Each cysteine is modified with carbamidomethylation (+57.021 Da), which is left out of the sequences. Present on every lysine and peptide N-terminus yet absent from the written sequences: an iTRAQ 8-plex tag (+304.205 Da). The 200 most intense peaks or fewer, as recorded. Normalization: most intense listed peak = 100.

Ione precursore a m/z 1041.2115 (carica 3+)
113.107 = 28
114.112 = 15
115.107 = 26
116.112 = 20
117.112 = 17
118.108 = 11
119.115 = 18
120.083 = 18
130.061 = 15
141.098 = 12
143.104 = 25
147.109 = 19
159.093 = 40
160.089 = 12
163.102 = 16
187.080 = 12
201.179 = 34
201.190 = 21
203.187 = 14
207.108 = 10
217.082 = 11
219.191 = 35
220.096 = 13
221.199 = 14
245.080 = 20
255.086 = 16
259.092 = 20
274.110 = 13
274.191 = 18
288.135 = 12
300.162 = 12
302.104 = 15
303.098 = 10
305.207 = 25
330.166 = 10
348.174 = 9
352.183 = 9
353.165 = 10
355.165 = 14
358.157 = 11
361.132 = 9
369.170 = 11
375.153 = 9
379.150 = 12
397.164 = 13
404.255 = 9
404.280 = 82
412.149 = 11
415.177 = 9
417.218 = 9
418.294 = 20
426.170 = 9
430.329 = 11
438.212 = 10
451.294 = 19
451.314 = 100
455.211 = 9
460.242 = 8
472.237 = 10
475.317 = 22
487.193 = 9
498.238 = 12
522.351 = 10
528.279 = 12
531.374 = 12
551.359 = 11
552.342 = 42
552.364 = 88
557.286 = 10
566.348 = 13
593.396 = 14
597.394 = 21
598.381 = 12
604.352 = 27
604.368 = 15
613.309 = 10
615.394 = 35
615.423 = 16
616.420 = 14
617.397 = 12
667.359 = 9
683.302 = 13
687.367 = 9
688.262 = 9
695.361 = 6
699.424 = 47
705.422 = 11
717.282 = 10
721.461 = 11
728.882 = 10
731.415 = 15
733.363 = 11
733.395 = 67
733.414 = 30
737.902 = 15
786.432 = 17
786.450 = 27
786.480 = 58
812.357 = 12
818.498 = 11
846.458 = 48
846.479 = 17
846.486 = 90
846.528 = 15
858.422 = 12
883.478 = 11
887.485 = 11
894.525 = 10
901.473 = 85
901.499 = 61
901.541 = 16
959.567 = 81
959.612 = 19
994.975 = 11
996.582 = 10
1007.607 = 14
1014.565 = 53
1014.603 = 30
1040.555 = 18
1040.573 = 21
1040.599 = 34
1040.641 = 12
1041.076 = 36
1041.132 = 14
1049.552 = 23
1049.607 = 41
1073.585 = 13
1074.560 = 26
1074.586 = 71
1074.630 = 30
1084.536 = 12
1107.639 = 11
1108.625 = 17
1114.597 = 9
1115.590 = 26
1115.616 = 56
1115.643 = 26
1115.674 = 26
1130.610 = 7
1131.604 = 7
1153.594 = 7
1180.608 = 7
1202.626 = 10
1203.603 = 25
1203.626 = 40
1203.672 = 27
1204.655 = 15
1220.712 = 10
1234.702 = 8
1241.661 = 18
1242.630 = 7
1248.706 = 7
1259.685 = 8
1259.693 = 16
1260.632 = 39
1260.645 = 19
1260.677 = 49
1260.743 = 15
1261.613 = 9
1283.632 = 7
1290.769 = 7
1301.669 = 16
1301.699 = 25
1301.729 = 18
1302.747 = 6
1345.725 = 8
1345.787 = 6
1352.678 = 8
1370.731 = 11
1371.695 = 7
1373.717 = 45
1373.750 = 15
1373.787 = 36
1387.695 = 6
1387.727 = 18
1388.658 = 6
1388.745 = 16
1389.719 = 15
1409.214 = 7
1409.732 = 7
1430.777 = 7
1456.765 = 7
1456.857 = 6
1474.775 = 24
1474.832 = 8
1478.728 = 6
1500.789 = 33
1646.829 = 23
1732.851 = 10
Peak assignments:
113.11: tag reporter
114.11: tag reporter
115.11: tag reporter
116.11: tag reporter
117.11: tag reporter
118.11: tag reporter
119.12: tag reporter
159.09: imm(W)
330.17: internal LTD
358.16: internal LDE
361.13: internal TDGS
404.28: b(1)
415.18: internal LDEG
451.31: y(1)
475.32: b(2)
552.36: y(2)
604.37: b(3)
699.42: y(3)
733.40: b(4)
786.48: y(4)
846.49: b(5)
883.48: y(5)-H2O
901.50: y(5)
959.57: b(6)
996.58: y(6)-H2O
1014.57: y(6)
1074.59: b(7)
1115.62: y(7)
1203.63: b(8)
1242.63: b(9)-H2O
1260.68: b(9)
1301.70: y(8)
1370.73: y(9)-H2O
1371.70: y(9)-NH3
1373.75: b(10)
1456.77: b(11)-H2O
1474.78: b(11)
1646.83: b(13)
Hits:
#1 VAEEILDEGLTDGSSWTLDSFTK (high)
Molecular formula: C124[13C]14H217N31[15N]2O48
Precursor mass error: +5.2 ppm
Matched intensity: 36%
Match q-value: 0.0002
Source protein: Amidohydrolase-related domain-containing protein (Ahy_A02g005534, A0A445E738)
Location: 131-153
Neutral mass: 3120.613 Da
Order not shown by the fragments: D12-G13

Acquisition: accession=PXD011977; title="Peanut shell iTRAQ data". The analysed material came from Arachis hypogaea. The peptides come from proteins digested with trypsin. Data were collected on TripleTOF 5600.